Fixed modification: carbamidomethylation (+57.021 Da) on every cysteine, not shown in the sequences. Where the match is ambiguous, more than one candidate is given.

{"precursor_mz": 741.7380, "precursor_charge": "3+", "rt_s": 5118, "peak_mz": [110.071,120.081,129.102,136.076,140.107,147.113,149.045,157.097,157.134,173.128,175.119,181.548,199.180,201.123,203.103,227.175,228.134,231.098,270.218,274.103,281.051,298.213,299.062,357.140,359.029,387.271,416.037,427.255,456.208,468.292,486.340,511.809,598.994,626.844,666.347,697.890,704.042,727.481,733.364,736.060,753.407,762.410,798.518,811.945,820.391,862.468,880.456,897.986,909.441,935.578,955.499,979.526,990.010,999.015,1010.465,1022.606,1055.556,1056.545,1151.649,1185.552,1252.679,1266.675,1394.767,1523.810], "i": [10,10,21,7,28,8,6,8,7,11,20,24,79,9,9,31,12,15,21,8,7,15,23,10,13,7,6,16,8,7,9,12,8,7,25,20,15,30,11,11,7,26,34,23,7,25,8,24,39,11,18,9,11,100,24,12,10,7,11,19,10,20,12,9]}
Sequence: LLSDATVEKDESHAGK[+56.0262]VVLR (probable)
PTMs: propionylation on K16 | Formula: C96H163N27O33 | Precursor error: +0.7 ppm | Matched intensity: 61% | Bonds covered: 17 of 19 | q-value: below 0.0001 | From protein: Protein FAM50A (FAM50A, Q14320) | Position in protein: 290-309 | Precursor neutral mass: 2222.192 Da | Order not shown by the fragments: G15-K16, V18-L19
Annotated peaks: y1 175.119; y3 387.271; y4 486.340; y6 727.481; y7 798.518; y8 935.578; y8^2+ 468.292; y9 1022.606; y9^2+ 511.809; y10 1151.649; y11 1266.675; y12 1394.767; y12^2+ 697.890; y13 1523.810; y13^2+ 762.410; y14^2+ 811.945; y15^2+ 862.468; y16^2+ 897.986; y17^2+ 955.499; y18^2+ 999.015; y18^3+ 666.347; y19^2+ 1055.556; y19^3+ 704.042; b2 227.175; y13-18^2+ 753.407; y18-18^2+ 990.010; a2 199.180; p-17^3+ 736.060; int. LS-28 173.128; int. LS 201.123; int. SDA 274.103; imm(H) 110.071

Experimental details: The study's record names Escherichia coli and Homo sapiens. Experimental condition: strain: A549; material: cells; treatment: 4% formaldehyde fixation; dose: 1 mM labeling reagent; time: 30 min labeling; medium: Ham's F-12K with 10% FBS. The proteins underwent trypsin digestion. Instrument: Orbitrap Eclipse; fragmentation: HCD.